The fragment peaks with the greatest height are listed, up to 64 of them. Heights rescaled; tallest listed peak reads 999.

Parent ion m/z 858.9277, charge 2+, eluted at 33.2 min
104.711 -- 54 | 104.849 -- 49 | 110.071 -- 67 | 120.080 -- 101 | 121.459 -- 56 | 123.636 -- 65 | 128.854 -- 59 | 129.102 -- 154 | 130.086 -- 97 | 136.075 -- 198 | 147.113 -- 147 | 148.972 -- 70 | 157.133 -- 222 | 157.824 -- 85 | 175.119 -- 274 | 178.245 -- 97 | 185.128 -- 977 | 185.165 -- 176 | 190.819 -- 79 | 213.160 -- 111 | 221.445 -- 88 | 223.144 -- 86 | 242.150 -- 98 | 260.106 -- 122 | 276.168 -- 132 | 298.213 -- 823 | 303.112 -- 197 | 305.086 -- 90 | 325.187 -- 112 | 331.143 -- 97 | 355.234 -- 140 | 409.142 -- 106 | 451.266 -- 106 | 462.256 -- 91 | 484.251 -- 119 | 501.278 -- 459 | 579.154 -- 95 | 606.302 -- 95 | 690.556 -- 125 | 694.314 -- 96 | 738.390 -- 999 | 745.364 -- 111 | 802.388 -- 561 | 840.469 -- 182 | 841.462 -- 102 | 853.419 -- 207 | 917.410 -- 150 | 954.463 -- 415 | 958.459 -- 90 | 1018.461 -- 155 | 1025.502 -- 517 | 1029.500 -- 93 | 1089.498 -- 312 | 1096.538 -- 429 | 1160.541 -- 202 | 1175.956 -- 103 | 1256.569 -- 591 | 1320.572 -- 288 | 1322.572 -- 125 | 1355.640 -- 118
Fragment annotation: 157.133: a2 | 175.119: y1 | 185.128: b2 | 185.165: int. LV-CO | 213.160: int. LV | 260.106: int. VC[Carbamidomethyl] | 276.168: y2 | 298.213: b3 | 303.112: int. C[Carbamidomethyl]AA | 331.143: int. VC[Carbamidomethyl]A | 484.251: y4-NH3 | 501.278: y4 | 738.390: y7-CH4SO | 745.364: y6 | 802.388: y7 | 853.419: y8-CH4SO | 917.410: y8 | 954.463: b10-H2O | 1018.461: y9 | 1025.502: y10-CH4SO | 1089.498: y10 | 1096.538: y11-CH4SO | 1160.541: y11 | 1256.569: y12-CH4SO | 1320.572: y12 | 1355.640: y13-CH4SO
Candidates, best first:
1) AILVC[Carbamidomethyl]AATDGPM[Oxidation]PQTR | probable, 90%
2) AILVC[Carbamidomethyl]AATDGP[Oxidation]MPQTR | unlikely, 10%
Localization is not certain.
PTMs: carbamidomethylation on C5 and oxidation on M12
Chemical formula: C71H121N21O24S2
Theoretical neutral mass: 1715.8335 Da
Matched intensity: 72%
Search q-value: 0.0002
Source protein: Elongation factor Tu (tuf, A0A2G9IHV0)
Protein's organism: Prevotella intermedia
Cleavage: one end was not made by the enzyme

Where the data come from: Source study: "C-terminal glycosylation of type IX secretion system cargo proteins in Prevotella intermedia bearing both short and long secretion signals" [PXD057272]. This sample is of Prevotella intermedia ATCC 25611 = DSM 20706 origin. Cleaved with trypsin. Source instrument: Orbitrap Fusion Lumos.